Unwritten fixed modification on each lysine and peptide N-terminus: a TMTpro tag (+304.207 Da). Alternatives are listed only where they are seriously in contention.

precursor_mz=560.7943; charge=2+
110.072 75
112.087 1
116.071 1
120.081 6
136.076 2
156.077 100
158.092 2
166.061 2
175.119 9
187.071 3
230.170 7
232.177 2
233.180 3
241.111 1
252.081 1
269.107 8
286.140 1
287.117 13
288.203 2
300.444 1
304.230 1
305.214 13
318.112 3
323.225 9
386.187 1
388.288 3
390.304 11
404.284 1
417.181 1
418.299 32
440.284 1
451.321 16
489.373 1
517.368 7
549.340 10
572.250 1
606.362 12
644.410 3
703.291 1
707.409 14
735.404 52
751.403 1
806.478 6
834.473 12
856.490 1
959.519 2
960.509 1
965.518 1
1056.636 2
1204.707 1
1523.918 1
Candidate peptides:
  IMGEVMH - 98%
Mods: only the fixed ones
Theoretical neutral mass: 1119.5741 Da
Precursor mass error: -0.1 ppm
Share of listed intensity explained: 80%
From protein: LIM domain-binding protein 3 (LDB3, O75112)
Protein's organism: Homo sapiens
Neutral mass: 1119.574 Da
Cleavage: one end was not made by the enzyme
Residues whose order the peaks leave open: none
Peak assignments:
110.072 75 Imm-H
112.087 1 ?
116.071 1 ?
120.081 6 ?
136.076 2 ?
156.077 100 y1
158.092 2 ?
166.061 2 ?
175.119 9 ?
187.071 3 int(GE)
230.170 7 ?
232.177 2 ?
233.180 3 ?
241.111 1 ?
252.081 1 ?
269.107 8 y2-H2O
286.140 1 int(GEV)
287.117 13 y2
288.203 2 ?
300.444 1 ?
304.230 1 ?
305.214 13 cleaved tag
318.112 3 int(MGE)
323.225 9 ?
386.187 1 y3
388.288 3 ?
390.304 11 a1
404.284 1 ?
417.181 1 int(MGEV)
418.299 32 b1
440.284 1 ?
451.321 16 ?
489.373 1 ?
517.368 7 ?
549.340 10 b2
572.250 1 y5
606.362 12 b3
644.410 3 ?
703.291 1 y6
707.409 14 a4
735.404 52 b4
751.403 1 ?
806.478 6 a5
834.473 12 b5
856.490 1 ?
959.519 2 ?
960.509 1 ?
965.518 1 b6
1056.636 2 ?
1204.707 1 ?
1523.918 1 ?

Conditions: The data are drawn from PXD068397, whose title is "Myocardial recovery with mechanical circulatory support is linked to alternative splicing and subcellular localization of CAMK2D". The sample analysed here came from Homo sapiens. Digestion was done with trypsin. The instrument was Q Exactive HF-X. Fragment peaks have been charge-reduced to 1+ wherever their charge could be determined.